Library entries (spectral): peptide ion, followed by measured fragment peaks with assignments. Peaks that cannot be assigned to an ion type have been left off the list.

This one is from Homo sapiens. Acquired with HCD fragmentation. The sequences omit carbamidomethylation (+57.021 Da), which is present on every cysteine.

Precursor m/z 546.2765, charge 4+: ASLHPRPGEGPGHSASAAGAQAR
502.272 (rel. 100) y5
731.377 (rel. 92) y8
110.071 (rel. 86) H immonium
573.309 (rel. 77) y6
644.346 (rel. 46) y7
802.415 (rel. 37) y9
507.582 (rel. 31) y17 3+
578.795 (rel. 31) b12 2+
409.219 (rel. 30) b4
889.447 (rel. 30) y10
381.224 (rel. 29) a4
460.896 (rel. 22) b14 3+
431.886 (rel. 21) b13 3+
251.150 (rel. 21) int(LH)
254.159 (rel. 18) int(PR)
445.251 (rel. 16) y4
175.119 (rel. 16) y1
159.076 (rel. 13) b2
591.964 (rel. 12) y19 3+
131.081 (rel. 11) a2
887.439 (rel. 10) y19 2+
374.215 (rel. 9) y3
647.321 (rel. 9) b13 2+
223.155 (rel. 8) int(LH-CO)
485.246 (rel. 7) y5-NH3
246.156 (rel. 7) y2
751.858 (rel. 7) y17-H2O 2+
681.832 (rel. 7) b14-H2O 2+
357.187 (rel. 7) y3-NH3
391.209 (rel. 6) b4-H2O
504.751 (rel. 6) y11-H2O 2+
Confidence: 0.99

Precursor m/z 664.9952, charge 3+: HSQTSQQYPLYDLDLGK
136.076 (rel. 100) Y immonium
1033.557 (rel. 79) y9
797.354 (rel. 46) b7
110.072 (rel. 30) H immonium
823.421 (rel. 29) y7
129.103 (rel. 26) y1-H2O
147.113 (rel. 25) y1
101.071 (rel. 25) Q immonium
183.150 (rel. 19) int(PL-CO)
669.296 (rel. 18) b6
130.086 (rel. 17) y1-NH3
326.147 (rel. 16) b6-H2O 2+
936.505 (rel. 14) y8
717.343 (rel. 13) int(PLYDLD)
660.354 (rel. 13) y6
960.419 (rel. 13) b8
651.281 (rel. 12) b6-H2O
454.206 (rel. 12) b4
489.236 (rel. 12) int(PLYD)
523.226 (rel. 11) b5-H2O
541.238 (rel. 11) b5
517.285 (rel. 11) y9 2+
779.347 (rel. 10) b7-H2O
211.145 (rel. 10) int(PL)
545.330 (rel. 9) y5
317.219 (rel. 8) y3
216.098 (rel. 8) int(SQ)
507.212 (rel. 8) int(YDLD)
432.245 (rel. 8) y4
399.181 (rel. 8) b7 2+
204.135 (rel. 8) y2
Confidence: 0.99

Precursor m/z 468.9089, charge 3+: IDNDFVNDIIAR
359.239 (rel. 100) y3
701.392 (rel. 48) y6
472.323 (rel. 40) y4
587.350 (rel. 32) y5
175.119 (rel. 31) y1
246.156 (rel. 27) y2
120.081 (rel. 21) F immonium
345.104 (rel. 21) int(DND)
230.077 (rel. 20) int(DN)
458.187 (rel. 18) b4
605.255 (rel. 15) b5
492.171 (rel. 15) int(DNDF)
684.367 (rel. 10) y6-NH3
201.123 (rel. 10) a2
377.145 (rel. 9) int(NDF)
577.263 (rel. 9) a5
343.159 (rel. 8) b3
229.118 (rel. 7) b2
342.212 (rel. 6) y3-NH3
229.129 (rel. 5) y2-NH3
158.092 (rel. 5) y1-NH3
263.102 (rel. 5) int(DF)
202.082 (rel. 5) int(DN-CO)
476.213 (rel. 4) int(NDFV)
704.325 (rel. 4) b6
185.128 (rel. 3) int(IA)
933.393 (rel. 3) b8
687.294 (rel. 3) b6-NH3
214.118 (rel. 3) int(VN)
235.107 (rel. 3) int(DF-CO)
440.175 (rel. 3) b4-H2O
916.364 (rel. 3) b8-NH3
441.165 (rel. 2) b4-NH3
800.460 (rel. 2) y7
157.133 (rel. 2) int(IA-CO)
362.172 (rel. 2) int(DFV)
Confidence: 0.99

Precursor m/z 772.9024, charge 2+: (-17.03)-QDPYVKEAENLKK
487.183 (rel. 100) b4
659.873 (rel. 99) y11 2+
129.103 (rel. 90) y1-H2O
959.555 (rel. 83) y8
831.461 (rel. 73) y7
459.187 (rel. 64) a4
324.119 (rel. 64) b3
147.113 (rel. 47) y1
702.409 (rel. 43) y6
586.253 (rel. 41) b5
502.334 (rel. 38) y4
275.207 (rel. 34) y2
558.259 (rel. 25) a5
130.086 (rel. 22) y1-NH3
233.128 (rel. 21) int(PY-CO)
1398.682 (rel. 20) b12
360.190 (rel. 20) int(PYV)
763.893 (rel. 18) p-H2O 2+
261.124 (rel. 18) int(PY)
813.442 (rel. 18) y7-H2O
1058.612 (rel. 16) y9
843.386 (rel. 15) b7
614.349 (rel. 15) y5-NH3
1270.584 (rel. 13) b11
631.375 (rel. 7) y5
942.525 (rel. 6) y8-NH3
1043.456 (rel. 5) b9
242.185 (rel. 5) int(LK)
257.196 (rel. 5) y2-H2O
388.291 (rel. 4) y3
136.075 (rel. 4) Y immonium
485.313 (rel. 4) y4-NH3
488.285 (rel. 4) int(PYVK)
199.072 (rel. 4) a2
Confidence: 0.99

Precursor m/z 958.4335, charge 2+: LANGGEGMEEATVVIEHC
1374.603 (rel. 100) y12
1186.542 (rel. 77) y10
558.237 (rel. 76) y4
928.445 (rel. 70) y8
657.302 (rel. 69) y5
445.148 (rel. 67) y3
1057.505 (rel. 66) y9
316.107 (rel. 42) y2
857.418 (rel. 35) y7
427.139 (rel. 35) y3-H2O
1617.710 (rel. 28) y15
1041.426 (rel. 23) b11-H2O
229.093 (rel. 22) int(NGG)
358.136 (rel. 21) int(NGGE)
713.301 (rel. 20) b8-NH3
Confidence: 0.99